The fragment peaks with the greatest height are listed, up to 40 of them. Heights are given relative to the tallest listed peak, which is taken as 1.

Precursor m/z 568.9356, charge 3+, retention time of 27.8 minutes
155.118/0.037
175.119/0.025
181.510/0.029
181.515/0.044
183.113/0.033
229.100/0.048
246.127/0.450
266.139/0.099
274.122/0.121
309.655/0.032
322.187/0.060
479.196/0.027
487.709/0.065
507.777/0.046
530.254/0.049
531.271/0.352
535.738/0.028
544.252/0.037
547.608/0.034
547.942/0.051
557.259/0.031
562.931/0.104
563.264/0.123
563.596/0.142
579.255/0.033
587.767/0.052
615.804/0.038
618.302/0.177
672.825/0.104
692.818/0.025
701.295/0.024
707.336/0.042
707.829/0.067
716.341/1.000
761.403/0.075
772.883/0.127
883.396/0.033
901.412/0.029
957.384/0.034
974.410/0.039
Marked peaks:
* 716.341 = y12^2
* 246.127 = a2
* 531.271 = y4
* 618.302 = y5
* 563.596 = precursor-17^3+i
* 772.883 = y13^2
* 563.264 = precursor-17^3
* 274.122 = b2
* 562.931 = precursor-18^3
* 672.825 = y11^2
* 266.139 = y4^2
* 707.829 = y12-17^2
* 487.709 = b8^2
* 587.767 = b10^2
* 707.336 = y12-18^2
* 974.410 = b8
* 615.804 = y10^2
* 544.252 = b9^2
* 957.384 = b8-17
* 579.255 = b10-17^2
* 309.655 = y5^2
* 535.738 = b9-17^2
* 479.196 = b8-17^2
* 175.119 = y1
Matches:
1. C(cam)LSNNRDNLSPVC(cam)R	almost certain, 99%
Matched intensity: 84%
Bond coverage: 8 of 13
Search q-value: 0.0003
Species: Chlamydomonas reinhardtii
Measured neutral mass: 1703.785 Da
Residues whose order the peaks leave open: N5-N8, P11-C13

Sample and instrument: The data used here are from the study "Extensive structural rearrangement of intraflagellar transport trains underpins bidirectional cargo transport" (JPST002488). The sample analysed here came from Chlamydomonas reinhardtii. The study determines the structure of retrograde intraflagellar transport trains in Chlamydomonas cilia using cryo-electron tomography and in situ cross-linking mass spectrometry. Cilia from a temperature-sensitive dynein-2 mutant, shifted to the restrictive temperature to enrich retrograde trains, were cross-linked with DSSO during deciliation. Size-exclusion fractions of the digest were analysed by LC-MS in two independent preparations. Sample conditions: strain: CC-4422 (dhc1b-3, mt+); genotype: dhc1b-3 temperature-sensitive dynein-2 heavy chain mutant; material: cilia; treatment: 34 °C for 10 hours, in situ DSSO cross-linking; medium: Tris-acetate-phosphate (TAP); extract: DSSO cross-linked peptides, size exclusion chromatography fraction; fraction: SEC B12. enzyme=trypsin. Mass spectrometer: Orbitrap Eclipse.